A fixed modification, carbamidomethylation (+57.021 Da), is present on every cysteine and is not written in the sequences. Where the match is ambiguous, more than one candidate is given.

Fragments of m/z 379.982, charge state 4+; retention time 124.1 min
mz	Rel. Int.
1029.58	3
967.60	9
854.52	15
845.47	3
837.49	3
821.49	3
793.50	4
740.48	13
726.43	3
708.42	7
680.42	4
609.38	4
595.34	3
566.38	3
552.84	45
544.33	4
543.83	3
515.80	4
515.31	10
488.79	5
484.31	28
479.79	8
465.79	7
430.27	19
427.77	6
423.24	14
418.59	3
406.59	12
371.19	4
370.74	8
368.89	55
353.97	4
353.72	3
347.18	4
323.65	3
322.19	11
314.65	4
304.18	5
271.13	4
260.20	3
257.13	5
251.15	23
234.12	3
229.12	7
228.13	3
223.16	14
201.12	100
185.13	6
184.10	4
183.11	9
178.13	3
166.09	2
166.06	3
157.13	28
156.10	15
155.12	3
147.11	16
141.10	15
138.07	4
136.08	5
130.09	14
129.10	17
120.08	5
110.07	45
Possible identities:
1) DIALHLNPRLNIK: 0.99
Elemental formula: C68H117N21O18
Calculated monoisotopic mass: 1515.8885 Da
Organism: Homo sapiens
Interpreted peaks: Imm-H 110.07 | y1-H2O 129.10 | y1-NH3 130.09 | y1 147.11 | int(IA-CO) 157.13 | int(IA) 185.13 | a2 201.12 | int(LH-CO) 223.16 | int(LN) 228.13 | b2 229.12 | int(LH) 251.15 | y2 260.20 | int(ALH) 322.19 | y9^3 368.89 | y6^2 370.74 | y10^3 406.59 | y7^2 427.77 | y11^3 430.27 | y8^2 484.31 | y9-NH3^2 544.33 | y9^2 552.84 | y10^2 609.38 | y6 740.48 | y7-NH3 837.49 | y7 854.52 | y8 967.60

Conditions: The specimen is from Homo sapiens. Experimental condition: method: Q Exactive, LC-MS/MS. Digestion was done with trypsin. Dissociation method: HCD.